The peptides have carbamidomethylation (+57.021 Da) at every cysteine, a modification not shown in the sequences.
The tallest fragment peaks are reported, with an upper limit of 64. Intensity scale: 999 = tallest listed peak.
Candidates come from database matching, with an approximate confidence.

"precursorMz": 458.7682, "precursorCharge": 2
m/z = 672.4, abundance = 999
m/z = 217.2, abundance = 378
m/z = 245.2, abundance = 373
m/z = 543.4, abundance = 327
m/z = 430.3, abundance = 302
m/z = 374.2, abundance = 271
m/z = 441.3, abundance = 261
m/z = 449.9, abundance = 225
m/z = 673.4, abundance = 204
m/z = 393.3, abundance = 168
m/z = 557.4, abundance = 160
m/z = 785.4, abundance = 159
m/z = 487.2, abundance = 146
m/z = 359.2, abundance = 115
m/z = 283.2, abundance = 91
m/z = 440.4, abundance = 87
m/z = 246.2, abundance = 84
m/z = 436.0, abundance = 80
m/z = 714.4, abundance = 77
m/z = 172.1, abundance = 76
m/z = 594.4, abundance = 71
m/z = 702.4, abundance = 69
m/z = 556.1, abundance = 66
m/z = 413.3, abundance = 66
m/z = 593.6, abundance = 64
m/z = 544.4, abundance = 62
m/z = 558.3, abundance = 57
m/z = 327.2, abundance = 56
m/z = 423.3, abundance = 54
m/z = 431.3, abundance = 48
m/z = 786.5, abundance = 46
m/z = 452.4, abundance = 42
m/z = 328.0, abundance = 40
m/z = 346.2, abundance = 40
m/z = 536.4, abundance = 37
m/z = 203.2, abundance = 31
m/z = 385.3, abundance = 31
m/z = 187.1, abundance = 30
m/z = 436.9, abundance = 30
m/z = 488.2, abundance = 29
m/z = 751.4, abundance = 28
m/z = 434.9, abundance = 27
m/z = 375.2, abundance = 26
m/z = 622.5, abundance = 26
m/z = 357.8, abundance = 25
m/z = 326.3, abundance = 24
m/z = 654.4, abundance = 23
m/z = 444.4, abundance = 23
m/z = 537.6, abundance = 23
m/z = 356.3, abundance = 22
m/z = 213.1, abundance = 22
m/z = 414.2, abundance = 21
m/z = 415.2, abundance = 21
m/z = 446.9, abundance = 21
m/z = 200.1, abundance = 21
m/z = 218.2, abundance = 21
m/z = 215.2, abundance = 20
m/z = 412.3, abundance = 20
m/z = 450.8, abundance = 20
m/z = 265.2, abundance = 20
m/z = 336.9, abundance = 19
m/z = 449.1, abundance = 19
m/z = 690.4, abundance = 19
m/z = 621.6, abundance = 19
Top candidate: MLELARAL
Probability correct: 0.99
Error: +0.7 ppm; Intensity explained: 68%; Bonds covered: 5 of 7; Order not fixed by the main ion series: M1-L2, A7-L8
Fragment matches:
  203.2 y2
  217.2 a2
  245.2 b2
  346.2 a3
  356.3 b3-H2O
  359.2 y3
  374.2 b3
  375.2 b3 13C
  393.3 y7++ or b7++
  413.3 y4-NH3
  414.2 y4-NH3 13C
  430.3 y4
  431.3 y4 13C
  449.9 p-H2O++
  487.2 b4
  488.2 b4 13C
  543.4 y5
  544.4 y5 13C
  654.4 y6-H2O
  672.4 y6
  673.4 y6 13C
  714.4 b6
  785.4 y7 or b7

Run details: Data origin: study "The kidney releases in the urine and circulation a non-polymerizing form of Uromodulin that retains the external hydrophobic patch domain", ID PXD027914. Sample organism: Homo sapiens. Sample conditions: method: Orbitrap Fusion Lumos, chymotrypsin digest, CID. Proteins were cut into peptides with chymotrypsin. Tandem mass spectra were obtained by CID. Low-resolution MS/MS; allow 0.5 m/z on fragment masses.